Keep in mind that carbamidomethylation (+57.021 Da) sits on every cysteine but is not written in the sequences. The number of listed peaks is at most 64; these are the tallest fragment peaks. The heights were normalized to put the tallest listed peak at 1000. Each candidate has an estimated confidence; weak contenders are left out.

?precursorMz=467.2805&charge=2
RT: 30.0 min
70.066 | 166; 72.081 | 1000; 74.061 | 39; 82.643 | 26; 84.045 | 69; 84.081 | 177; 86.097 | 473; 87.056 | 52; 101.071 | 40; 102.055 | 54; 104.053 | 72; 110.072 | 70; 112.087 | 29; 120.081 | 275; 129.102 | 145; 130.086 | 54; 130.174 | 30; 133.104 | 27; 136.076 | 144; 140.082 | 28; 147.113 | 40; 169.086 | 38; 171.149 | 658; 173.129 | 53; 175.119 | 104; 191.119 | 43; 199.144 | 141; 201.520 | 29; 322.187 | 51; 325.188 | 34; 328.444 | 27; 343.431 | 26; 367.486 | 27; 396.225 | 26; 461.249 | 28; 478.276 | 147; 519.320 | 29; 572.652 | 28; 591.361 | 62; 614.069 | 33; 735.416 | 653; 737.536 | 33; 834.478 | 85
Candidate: VVGSIGVFR (0.99)
Error: +2.2 ppm
Matched intensity: 70%
From protein: Acetyltransferase, GNAT family (ANACAC_01660, B0MDL7)
Residues: 68-76
Taxon: Anaerostipes caccae
Order not fixed by the main ion series: G3-S4, G6-V7
Fragment ions: 72.081 immonium V, 171.149 a2, 735.416 y7, 86.097 immonium L/I, 120.081 immonium F, 478.276 y4, 199.144 b2, 175.119 y1, 834.478 y8, 591.361 y5, 322.187 y2, 325.188 b4-H2O, 112.087 immonium R-NH3, 461.249 y4-NH3

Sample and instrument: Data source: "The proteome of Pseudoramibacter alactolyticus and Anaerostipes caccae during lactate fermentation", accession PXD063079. Organisms in this study: Anaerostipes caccae and Pseudoramibacter alactolyticus. Sample conditions: material: cells; time: mid-exponential phase. For digestion, trypsin was used. How were the spectra acquired? On Q Exactive, using HCD.